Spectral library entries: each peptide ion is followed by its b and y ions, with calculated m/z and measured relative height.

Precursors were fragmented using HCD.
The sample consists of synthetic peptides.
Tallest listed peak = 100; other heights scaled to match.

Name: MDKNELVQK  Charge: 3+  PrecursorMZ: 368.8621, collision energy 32
730.409 <43> = y6
618.255 <22> = b5
616.366 <19> = y5
489.213 <17> = b4
487.324 <28> = y4
429.756 <13> = y7^2
375.170 <5> = b3
374.240 <100> = y3
309.631 <3> = b5^2
275.171 <72> = y2
247.075 <7> = b2
244.166 <1> = y4^2
187.624 <4> = y3^2
147.113 <79> = y1

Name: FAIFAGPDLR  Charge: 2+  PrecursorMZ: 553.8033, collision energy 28
959.531 <5> = y9
932.488 <1> = b9
888.494 <25> = y8
819.404 <1> = b8
775.410 <100> = y7
628.341 <90> = y6
607.324 <2> = b6
557.304 <76> = y5
550.302 <4> = b5
500.283 <14> = y4
480.269 <1> = y9^2
479.265 <5> = b4
444.751 <9> = y8^2
403.230 <8> = y3
388.208 <6> = y7^2
332.197 <43> = b3
314.674 <1> = y6^2
288.203 <32> = y2
279.156 <1> = y5^2
219.113 <80> = b2
175.119 <3> = y1

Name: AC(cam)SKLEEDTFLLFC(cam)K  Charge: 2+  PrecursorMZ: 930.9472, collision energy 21
1554.751 <18> = b13
1407.682 <59> = b12
1301.608 <80> = y10
1294.598 <46> = b11
1181.514 <14> = b10
1172.566 <50> = y9
933.398 <55> = b8
928.496 <63> = y7
895.429 <34> = y14^2
827.448 <12> = y6
818.371 <32> = b7
815.413 <78> = y13^2
771.897 <34> = y12^2
689.329 <45> = b6
647.803 <11> = b11^2
567.296 <56> = y4
560.286 <50> = b5
454.212 <100> = y3
447.202 <39> = b4
307.143 <82> = y2
232.075 <26> = b2
147.113 <11> = y1